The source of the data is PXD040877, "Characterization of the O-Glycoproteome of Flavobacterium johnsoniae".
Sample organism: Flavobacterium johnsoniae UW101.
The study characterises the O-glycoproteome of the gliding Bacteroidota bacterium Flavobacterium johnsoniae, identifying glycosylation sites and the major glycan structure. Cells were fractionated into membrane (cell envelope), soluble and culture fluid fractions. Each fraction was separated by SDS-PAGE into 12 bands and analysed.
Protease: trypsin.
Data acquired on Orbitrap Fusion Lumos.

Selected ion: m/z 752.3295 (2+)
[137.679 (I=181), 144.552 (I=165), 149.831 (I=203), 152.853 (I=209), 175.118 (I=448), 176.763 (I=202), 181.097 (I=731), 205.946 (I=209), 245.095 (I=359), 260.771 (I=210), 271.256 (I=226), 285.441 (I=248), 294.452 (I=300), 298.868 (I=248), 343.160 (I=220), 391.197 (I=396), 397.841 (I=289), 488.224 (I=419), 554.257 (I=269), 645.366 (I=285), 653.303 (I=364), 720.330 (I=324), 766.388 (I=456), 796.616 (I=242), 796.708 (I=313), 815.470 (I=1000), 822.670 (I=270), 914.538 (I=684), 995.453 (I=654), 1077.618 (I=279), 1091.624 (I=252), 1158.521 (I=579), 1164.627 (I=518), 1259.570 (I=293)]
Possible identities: {"M[Oxidation]PTYNDLFW[Oxidation]ER": "70%", "anything else": "30%"}
Fragment ions:
[137.679 (I=181) "?", 144.552 (I=165) "?", 149.831 (I=203) "?", 152.853 (I=209) "?", 175.118 (I=448) "y1+", 176.763 (I=202) "?", 181.097 (I=731) "b2-CH4SO+", 205.946 (I=209) "?", 245.095 (I=359) "b2+", 260.771 (I=210) "?", 271.256 (I=226) "?", 285.441 (I=248) "?", 294.452 (I=300) "?", 298.868 (I=248) "?", 343.160 (I=220) "NDL internal", 391.197 (I=396) "?", 397.841 (I=289) "?", 488.224 (I=419) "y3-H2O+", 554.257 (I=269) "?", 645.366 (I=285) "?", 653.303 (I=364) "y4+", 720.330 (I=324) "prec-CH4SO++", 766.388 (I=456) "y5+", 796.616 (I=242) "?", 796.708 (I=313) "?", 815.470 (I=1000) "?", 822.670 (I=270) "?", 914.538 (I=684) "?", 995.453 (I=654) "y7+", 1077.618 (I=279) "?", 1091.624 (I=252) "?", 1158.521 (I=579) "y8+", 1164.627 (I=518) "?", 1259.570 (I=293) "y9+"]